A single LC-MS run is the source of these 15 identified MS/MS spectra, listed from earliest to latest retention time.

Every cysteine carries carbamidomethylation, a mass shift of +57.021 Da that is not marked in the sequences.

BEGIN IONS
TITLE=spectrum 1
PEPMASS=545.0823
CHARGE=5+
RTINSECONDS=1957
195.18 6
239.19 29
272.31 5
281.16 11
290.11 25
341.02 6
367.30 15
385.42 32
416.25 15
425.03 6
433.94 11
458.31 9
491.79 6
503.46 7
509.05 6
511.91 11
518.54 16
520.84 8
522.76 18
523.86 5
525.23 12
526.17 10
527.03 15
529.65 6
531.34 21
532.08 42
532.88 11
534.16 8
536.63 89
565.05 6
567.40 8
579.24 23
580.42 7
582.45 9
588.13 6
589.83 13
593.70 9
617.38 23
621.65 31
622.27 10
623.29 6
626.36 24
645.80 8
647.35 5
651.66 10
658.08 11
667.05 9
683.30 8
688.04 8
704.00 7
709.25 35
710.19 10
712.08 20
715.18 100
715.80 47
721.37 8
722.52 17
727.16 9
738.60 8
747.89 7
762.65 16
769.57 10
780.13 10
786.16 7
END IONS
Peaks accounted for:
ion	m/z
b2	239.19
b3 or b7^2+	367.30
y7^2+	385.42
y4	416.25
b10^2+	531.34
b5	579.24
b5 M+1	580.42
y13^2+	712.08
y20^3+	715.18
y14^2+	762.65
y7	769.57
Match: THKPDPGLSQHTSSRPPEPQKGPSR (0.90)
Calculated mass: 2720.3743 Da
Precursor error: +0.3 ppm

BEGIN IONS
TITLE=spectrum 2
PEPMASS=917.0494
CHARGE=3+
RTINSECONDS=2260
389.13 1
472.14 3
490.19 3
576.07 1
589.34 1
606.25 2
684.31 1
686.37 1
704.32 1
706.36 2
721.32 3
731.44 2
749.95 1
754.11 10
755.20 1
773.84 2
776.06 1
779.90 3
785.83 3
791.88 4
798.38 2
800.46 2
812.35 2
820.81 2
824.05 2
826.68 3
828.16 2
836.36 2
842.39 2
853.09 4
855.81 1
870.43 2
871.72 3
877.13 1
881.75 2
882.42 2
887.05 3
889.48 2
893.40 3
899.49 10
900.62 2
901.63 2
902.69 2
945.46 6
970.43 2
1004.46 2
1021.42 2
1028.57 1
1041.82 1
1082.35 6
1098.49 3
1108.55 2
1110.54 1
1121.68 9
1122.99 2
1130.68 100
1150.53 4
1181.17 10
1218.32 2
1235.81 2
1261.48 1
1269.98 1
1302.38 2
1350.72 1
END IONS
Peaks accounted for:
ion	m/z
b5-H2O	472.14
b5	490.19
y5	606.25
y6	721.32
y22^3+	754.11
y8	893.40
y18^2+	945.46
y9	1021.42
y22-H2O^2+	1121.68
y22^2+	1130.68
y10	1150.53
y23^2+	1181.17
Match: SGDETPGSEAPGDKAAEEQGDDQDSEK (0.99)
Calculated mass: 2748.1118 Da
Precursor error: +5.3 ppm

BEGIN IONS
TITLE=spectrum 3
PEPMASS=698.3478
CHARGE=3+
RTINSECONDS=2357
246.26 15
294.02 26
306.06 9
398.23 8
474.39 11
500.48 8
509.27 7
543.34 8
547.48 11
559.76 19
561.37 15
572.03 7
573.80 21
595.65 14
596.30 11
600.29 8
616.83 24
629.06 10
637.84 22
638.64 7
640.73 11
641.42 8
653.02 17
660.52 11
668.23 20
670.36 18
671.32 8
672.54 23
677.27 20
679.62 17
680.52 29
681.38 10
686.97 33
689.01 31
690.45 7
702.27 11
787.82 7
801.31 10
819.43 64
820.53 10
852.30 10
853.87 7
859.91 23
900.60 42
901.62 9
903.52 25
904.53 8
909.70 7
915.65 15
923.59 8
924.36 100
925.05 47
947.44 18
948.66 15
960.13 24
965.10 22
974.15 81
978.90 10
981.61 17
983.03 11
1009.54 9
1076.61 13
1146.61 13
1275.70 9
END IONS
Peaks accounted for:
ion	m/z
y2	246.26
b2	294.02
y8^2+	474.39
b10-H2O^2+	500.48
b10^2+	509.27
y5-H2O or y15-H2O^3+	543.34
b5	547.48
y5	561.37
b11^2+ or b16^3+	573.80
y10^2+	595.65
b17^3+	616.83
b12-H2O^2+	629.06
b12^2+	637.84
y11^2+ or b6	660.52
y12^2+	689.01
y6	690.45
b13^2+	702.27
y7-H2O	801.31
y7	819.43
y7 M+1	820.53
y16^2+	852.30
b16^2+	859.91
y17^2+	900.60
b9	903.52
b9 M+1	904.53
b17-H2O^2+	915.65
b17^2+	924.36
y8	947.44
b18-H2O^2+	965.10
b18^2+	974.15
y18^2+	978.90
y9	1076.61
b11	1146.61
Match: HRPGVLGGENEKEEGEEVK (0.99)
Calculated mass: 2092.0185 Da
Precursor error: +1.5 ppm

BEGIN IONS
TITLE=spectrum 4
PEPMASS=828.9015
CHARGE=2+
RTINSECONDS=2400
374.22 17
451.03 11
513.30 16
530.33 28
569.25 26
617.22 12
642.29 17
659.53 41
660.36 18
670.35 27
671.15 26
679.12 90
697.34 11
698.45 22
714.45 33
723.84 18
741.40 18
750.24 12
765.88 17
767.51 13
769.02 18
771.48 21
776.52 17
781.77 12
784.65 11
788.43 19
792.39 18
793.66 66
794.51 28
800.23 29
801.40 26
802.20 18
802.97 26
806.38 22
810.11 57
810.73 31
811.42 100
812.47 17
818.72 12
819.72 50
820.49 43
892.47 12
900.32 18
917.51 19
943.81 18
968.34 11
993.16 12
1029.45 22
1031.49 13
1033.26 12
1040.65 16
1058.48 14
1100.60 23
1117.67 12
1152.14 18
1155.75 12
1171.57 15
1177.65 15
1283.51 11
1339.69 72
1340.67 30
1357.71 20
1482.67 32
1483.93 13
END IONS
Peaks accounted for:
ion	m/z
y3	374.22
y4-NH3	513.30
y4	530.33
y5-NH3 or b13^2+	642.29
y5	659.53
y5 M+1	660.36
y12^2+	679.12
y13^2+	714.45
y6-NH3	771.48
y6	788.43
y15^2+	793.66
prec-H2O^2+	819.72
y7	917.51
y8-NH3	1029.45
y9-NH3	1100.60
y9	1117.67
y10-NH3	1171.57
b13	1283.51
b15	1482.67
Match: ASAAPAAAEEEERQAR (0.99)
Calculated mass: 1655.7863 Da
Precursor error: +1.3 ppm

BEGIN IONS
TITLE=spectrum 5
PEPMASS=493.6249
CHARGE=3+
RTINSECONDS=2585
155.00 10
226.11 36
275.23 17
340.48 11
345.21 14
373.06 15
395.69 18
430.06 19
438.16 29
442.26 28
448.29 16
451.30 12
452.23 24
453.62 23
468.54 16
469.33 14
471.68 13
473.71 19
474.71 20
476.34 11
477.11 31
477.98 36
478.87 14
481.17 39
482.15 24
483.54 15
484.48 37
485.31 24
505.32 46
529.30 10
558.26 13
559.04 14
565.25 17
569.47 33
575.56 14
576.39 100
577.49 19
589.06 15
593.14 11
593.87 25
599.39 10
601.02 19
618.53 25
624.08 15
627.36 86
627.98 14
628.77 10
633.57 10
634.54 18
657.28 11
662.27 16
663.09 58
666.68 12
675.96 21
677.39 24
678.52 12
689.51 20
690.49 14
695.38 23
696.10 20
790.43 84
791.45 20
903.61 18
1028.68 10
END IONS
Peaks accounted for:
ion	m/z
b3	226.11
y2	275.23
y6^2+	345.21
b8^2+	395.69
b5	451.30
b9^2+	452.23
y4	505.32
b11-H2O^2+	529.30
y5	576.39
y5 M+1	577.49
b12-H2O^2+	593.87
y11^2+	627.36
y12^2+	663.09
b7	677.39
b7 M+1	678.52
y6	689.51
b8	790.43
b8 M+1	791.45
b9	903.61
y9	1028.68
Match: GPAPKPELIATEKK (0.99)
Calculated mass: 1477.8504 Da
Precursor error: +1.6 ppm

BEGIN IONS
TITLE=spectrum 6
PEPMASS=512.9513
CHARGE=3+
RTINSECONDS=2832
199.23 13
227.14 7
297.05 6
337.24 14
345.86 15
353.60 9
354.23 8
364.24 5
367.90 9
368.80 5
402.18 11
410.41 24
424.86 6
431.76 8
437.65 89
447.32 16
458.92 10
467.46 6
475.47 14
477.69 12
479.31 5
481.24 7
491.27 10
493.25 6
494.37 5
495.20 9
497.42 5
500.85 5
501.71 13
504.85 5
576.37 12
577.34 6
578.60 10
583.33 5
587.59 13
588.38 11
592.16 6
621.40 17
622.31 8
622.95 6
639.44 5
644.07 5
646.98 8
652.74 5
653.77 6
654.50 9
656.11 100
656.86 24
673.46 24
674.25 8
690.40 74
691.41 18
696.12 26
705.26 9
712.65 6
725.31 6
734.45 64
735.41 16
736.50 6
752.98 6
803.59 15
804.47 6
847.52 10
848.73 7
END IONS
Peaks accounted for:
ion	m/z
a2	199.23
b2	227.14
y6^2+	345.86
b3	364.24
b6^2+	367.90
y7^2+	402.18
y11^3+	437.65
y4	447.32
y8^2+	458.92
b8^2+	481.24
b4	493.25
y5	576.37
y10^2+	587.59
b5	621.40
b5 M+1	622.31
y11^2+	656.11
y6	690.40
y6 M+1	691.41
b12^2+	696.12
y12^2+	712.65
b6	734.45
b6 M+1	735.41
y7	803.59
y7 M+1	804.47
b7	847.52
Match: LLHEQIINEGKDK (0.99)
Calculated mass: 1535.8308 Da
Precursor error: +0.9 ppm

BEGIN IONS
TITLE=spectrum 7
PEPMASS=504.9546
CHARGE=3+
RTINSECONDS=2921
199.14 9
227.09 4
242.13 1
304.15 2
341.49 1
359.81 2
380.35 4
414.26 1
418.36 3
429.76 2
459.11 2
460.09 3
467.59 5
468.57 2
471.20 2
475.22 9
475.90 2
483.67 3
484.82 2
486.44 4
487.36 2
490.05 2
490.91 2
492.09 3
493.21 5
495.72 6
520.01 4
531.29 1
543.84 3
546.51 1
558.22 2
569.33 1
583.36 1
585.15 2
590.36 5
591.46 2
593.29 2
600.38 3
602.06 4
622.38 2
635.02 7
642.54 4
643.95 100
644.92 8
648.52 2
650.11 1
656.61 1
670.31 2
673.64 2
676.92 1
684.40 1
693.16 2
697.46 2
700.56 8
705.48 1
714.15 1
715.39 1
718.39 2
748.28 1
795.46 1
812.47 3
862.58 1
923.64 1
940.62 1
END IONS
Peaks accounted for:
ion	m/z
a2	199.14
b2	227.09
y4	418.36
y5	475.22
b9^2+	520.01
y10^2+	543.84
y6	590.36
y6 M+1	591.46
y11^2+	600.38
y12^2+	643.95
y7	718.39
Match: LISLRPDKDGAATR (0.99)
Calculated mass: 1511.8420 Da
Precursor error: -0.0 ppm

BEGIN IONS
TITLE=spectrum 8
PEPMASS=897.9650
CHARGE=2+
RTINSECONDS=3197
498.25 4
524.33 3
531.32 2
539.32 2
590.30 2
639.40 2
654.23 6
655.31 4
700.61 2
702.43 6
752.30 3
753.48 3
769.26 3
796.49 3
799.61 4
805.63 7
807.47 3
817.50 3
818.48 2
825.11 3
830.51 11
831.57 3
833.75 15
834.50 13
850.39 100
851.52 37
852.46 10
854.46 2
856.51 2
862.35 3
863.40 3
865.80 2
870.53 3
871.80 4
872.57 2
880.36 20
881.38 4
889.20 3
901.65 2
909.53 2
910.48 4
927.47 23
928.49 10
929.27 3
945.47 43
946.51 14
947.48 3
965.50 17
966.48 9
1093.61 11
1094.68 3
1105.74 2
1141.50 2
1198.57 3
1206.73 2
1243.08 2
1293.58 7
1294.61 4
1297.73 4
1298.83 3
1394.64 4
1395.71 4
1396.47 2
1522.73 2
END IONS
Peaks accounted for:
ion	m/z
y3	498.25
y5	654.23
b7	702.43
y6	753.48
b8	830.51
b8 M+1	831.57
y15^2+	833.75
y7	850.39
y7 M+1	851.52
b9-H2O	927.47
b9	945.47
b9 M+1	946.51
y8	965.50
y8 M+1	966.48
y9	1093.61
y9 M+1	1094.68
b11	1141.50
b12	1198.57
y10	1206.73
b13	1297.73
b13 M+1	1298.83
y12	1394.64
y12 M+1	1395.71
y13	1522.73
Match: KGSQTSLKDPVGVYCR (0.99)
Calculated mass: 1793.9094 Da
Precursor error: +3.4 ppm

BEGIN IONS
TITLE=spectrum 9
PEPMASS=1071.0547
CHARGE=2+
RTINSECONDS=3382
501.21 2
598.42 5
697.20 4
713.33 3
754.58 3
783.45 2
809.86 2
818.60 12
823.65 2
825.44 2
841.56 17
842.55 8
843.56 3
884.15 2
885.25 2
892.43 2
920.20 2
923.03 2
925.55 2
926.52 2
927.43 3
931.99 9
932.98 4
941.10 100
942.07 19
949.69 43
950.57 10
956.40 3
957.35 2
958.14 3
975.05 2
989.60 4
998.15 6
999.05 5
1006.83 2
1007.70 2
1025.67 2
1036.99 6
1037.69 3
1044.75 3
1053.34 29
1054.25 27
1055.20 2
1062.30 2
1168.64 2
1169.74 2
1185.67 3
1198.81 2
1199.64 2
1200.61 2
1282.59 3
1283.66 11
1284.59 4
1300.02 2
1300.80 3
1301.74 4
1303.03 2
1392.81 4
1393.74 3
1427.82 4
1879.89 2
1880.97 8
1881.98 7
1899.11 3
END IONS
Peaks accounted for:
ion	m/z
b6-NH3	697.20
y14^2+	818.60
y7	841.56
y7 M+1	842.55
b8-H2O	925.55
b16^2+	949.69
y8	956.40
y8 M+1	957.35
b10	1185.67
y10	1198.81
y10 M+1	1199.64
b11-H2O	1282.59
b11-NH3	1283.66
b11-NH3 M+1	1284.59
b11	1300.80
y12	1427.82
b16-H2O	1879.89
b16-NH3	1880.97
b16-NH3 M+1	1881.98
Match: QVYDAHTKEIDLVNRDPK (0.98)
Calculated mass: 2140.0913 Da
Precursor error: +1.7 ppm

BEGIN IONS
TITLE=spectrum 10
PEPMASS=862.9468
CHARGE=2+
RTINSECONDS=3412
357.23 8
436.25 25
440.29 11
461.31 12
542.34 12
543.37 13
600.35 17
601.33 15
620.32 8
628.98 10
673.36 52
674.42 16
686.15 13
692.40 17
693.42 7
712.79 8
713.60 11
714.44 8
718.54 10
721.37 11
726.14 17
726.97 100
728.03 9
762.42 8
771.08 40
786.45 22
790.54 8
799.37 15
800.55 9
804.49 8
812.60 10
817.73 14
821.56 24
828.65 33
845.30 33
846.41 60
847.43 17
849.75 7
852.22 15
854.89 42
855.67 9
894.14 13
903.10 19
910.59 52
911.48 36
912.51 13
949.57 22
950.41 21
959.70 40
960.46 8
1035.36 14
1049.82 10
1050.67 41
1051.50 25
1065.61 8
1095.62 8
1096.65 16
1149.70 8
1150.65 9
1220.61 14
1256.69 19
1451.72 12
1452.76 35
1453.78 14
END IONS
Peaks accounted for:
ion	m/z
y5	600.35
prec-NH3^2+	854.89
y8	910.59
y8 M+1	911.48
y10	1095.62
y13	1451.72
Match: CLPVCGKPVNPVEQK (0.90)
Calculated mass: 1723.8749 Da
Precursor error: +2.4 ppm

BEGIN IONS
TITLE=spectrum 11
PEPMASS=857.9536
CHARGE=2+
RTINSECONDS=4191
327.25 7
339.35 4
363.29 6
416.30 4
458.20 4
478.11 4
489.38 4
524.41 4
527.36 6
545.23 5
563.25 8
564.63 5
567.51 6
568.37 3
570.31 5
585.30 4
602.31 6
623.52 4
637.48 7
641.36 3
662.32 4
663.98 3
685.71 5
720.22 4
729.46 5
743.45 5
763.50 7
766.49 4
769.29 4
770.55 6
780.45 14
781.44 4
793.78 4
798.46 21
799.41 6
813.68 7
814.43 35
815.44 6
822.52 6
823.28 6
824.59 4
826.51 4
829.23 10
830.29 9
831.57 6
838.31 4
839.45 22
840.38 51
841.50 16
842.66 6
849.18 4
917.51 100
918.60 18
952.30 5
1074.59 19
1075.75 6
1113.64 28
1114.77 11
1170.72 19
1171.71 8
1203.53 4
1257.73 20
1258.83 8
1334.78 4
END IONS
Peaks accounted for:
ion	m/z
b3-H2O	327.25
y3	363.29
b4	458.20
b5-H2O	527.36
b5	545.23
y5	563.25
b6-NH3	585.30
b6	602.31
y6	662.32
y7	763.50
b8-H2O	780.45
b8	798.46
b8 M+1	799.41
y9	917.51
y9 M+1	918.60
y11	1113.64
y11 M+1	1114.77
y12	1170.72
y12 M+1	1171.71
y13	1257.73
y13 M+1	1258.83
b14-H2O	1334.78
Match: ESQISGPVPGTVTVTSR (0.99)
Calculated mass: 1713.8897 Da
Precursor error: +1.7 ppm

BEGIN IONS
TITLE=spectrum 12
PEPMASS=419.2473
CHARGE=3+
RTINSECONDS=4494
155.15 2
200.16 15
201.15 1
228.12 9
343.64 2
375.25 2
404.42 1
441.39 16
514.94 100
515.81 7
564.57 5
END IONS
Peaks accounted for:
ion	m/z
y9^2+	514.94
y10^2+	564.57
Match: KVDEAEIKPVK (0.90)
Calculated mass: 1254.7184 Da
Precursor error: +1.4 ppm

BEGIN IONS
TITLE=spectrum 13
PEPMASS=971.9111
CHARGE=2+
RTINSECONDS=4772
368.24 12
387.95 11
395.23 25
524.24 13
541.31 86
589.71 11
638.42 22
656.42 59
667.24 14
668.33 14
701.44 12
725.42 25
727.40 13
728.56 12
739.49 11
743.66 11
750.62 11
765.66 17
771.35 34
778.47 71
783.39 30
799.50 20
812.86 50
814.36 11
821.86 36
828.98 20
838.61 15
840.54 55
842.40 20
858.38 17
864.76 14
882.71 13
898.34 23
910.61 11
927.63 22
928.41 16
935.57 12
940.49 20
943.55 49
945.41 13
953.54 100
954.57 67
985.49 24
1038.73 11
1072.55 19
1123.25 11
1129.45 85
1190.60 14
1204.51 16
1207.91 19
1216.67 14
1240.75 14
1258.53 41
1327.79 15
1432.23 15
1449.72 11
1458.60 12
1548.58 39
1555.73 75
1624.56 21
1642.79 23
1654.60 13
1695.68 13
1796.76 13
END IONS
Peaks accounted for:
ion	m/z
y3	395.23
b6-H2O	667.24
y14^2+	778.47
y6	783.39
y15-H2O^2+	812.86
b7	814.36
y15^2+	821.86
y7	898.34
y8	985.49
y9	1072.55
y10	1129.45
y11	1258.53
y13	1458.60
b14	1548.58
y14	1555.73
y15	1642.79
b15	1695.68
b16	1796.76
Match: WNSPAEEGSSDCEVFTK (0.99)
Calculated mass: 1941.8051 Da
Precursor error: +1.3 ppm

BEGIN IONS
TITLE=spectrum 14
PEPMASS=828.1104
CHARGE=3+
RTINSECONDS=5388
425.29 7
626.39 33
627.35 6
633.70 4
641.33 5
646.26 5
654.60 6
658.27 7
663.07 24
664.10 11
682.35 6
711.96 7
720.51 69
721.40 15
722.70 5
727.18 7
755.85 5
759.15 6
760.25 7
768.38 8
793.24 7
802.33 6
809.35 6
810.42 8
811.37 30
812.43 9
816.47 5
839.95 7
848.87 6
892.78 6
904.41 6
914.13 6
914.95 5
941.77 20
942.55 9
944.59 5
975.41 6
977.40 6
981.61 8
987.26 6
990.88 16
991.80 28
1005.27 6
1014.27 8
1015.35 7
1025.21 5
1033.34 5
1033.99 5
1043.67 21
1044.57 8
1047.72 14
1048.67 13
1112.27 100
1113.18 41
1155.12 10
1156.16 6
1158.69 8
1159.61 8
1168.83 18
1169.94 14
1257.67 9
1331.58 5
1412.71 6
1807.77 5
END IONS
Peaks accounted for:
ion	m/z
y6-NH3	641.33
y6	658.27
b11^2+	663.07
b6	682.35
b12^2+	720.51
b7	811.37
b7 M+1	812.43
b15-H2O^2+	839.95
b15^2+	848.87
b18^2+	941.77
y10	944.59
b19^2+	990.88
y19^2+	1014.27
y11	1043.67
y11 M+1	1044.57
b20^2+	1047.72
b21^2+	1112.27
y12	1158.69
b22^2+	1168.83
Match: IVSRPEELREDDVGTGAGVLEIK (0.99)
Calculated mass: 2481.3075 Da
Precursor error: +0.8 ppm

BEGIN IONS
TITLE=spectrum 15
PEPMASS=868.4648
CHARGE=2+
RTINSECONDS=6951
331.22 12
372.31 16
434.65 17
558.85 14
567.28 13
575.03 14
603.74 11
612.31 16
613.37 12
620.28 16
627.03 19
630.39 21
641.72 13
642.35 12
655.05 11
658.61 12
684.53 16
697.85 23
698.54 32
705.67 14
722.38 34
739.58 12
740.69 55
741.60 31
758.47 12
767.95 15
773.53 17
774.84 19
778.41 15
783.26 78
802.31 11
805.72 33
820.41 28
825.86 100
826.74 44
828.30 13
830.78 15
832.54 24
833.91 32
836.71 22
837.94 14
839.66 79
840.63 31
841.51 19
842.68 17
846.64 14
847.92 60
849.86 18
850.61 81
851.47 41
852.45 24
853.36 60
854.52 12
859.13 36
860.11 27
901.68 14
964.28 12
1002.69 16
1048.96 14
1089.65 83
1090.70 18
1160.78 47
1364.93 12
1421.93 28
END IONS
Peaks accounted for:
ion	m/z
y3	331.22
b4	372.31
b7-NH3	630.39
y6	658.61
y15^2+	767.95
y7	773.53
prec-H2O^2+	859.13
y8	901.68
y9	1002.69
y10	1089.65
y10 M+1	1090.70
y11	1160.78
y13	1364.93
y14	1421.93
Match: NSLGGFASTQDTIIALK (0.99)
Calculated mass: 1734.9152 Da
Precursor error: -0.1 ppm

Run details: The analysed material came from Canis lupus familiaris. Sample conditions: strain: MDCK; material: extracellular vesicles from conditioned medium; medium: MEM with 5% exosome-depleted FBS; extract: ultracentrifugation pellet, tryptic digest. The protease used was trypsin. Which instrument? LTQ Orbitrap Elite. Fragments were measured at unit resolution, so match them within 0.5 m/z.